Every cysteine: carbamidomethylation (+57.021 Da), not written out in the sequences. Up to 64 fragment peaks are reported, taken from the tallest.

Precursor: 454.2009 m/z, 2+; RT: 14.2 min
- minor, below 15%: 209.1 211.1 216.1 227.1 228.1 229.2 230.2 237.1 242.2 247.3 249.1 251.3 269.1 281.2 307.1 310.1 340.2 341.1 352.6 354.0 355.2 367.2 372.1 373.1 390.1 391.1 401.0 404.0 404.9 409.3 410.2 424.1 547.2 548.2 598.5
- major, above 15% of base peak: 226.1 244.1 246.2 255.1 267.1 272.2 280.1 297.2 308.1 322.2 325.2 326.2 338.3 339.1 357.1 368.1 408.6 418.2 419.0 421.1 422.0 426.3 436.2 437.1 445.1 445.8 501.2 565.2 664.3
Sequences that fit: {"ENVENM(ox)R": "99%"}
Mods: oxidation on M6
Formula: C34H58N12O15S
Backbone bonds with an ion: 4 of 6
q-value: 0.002
Species: Bacillus subtilis
Matched peaks: 216.1 [a2], 226.1 [b2-18], 244.1 [b2], 322.2 [y2], 325.2 [b3-18], 326.2 [b3-17], 436.2 [y3], 445.1 [precursor-18^2], 565.2 [y4], 664.3 [y5]

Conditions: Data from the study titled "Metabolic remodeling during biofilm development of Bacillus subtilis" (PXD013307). Taxon: Bacillus subtilis subsp. subtilis NCIB 3610 = ATCC 6051 = DSM 10. Sample conditions: strain: NCIB 3610; material: pellicle biofilm cells; time: 32 h. enzyme=trypsin. Frag. method: HCD. Low-resolution MS/MS; allow 0.5 m/z on fragment masses.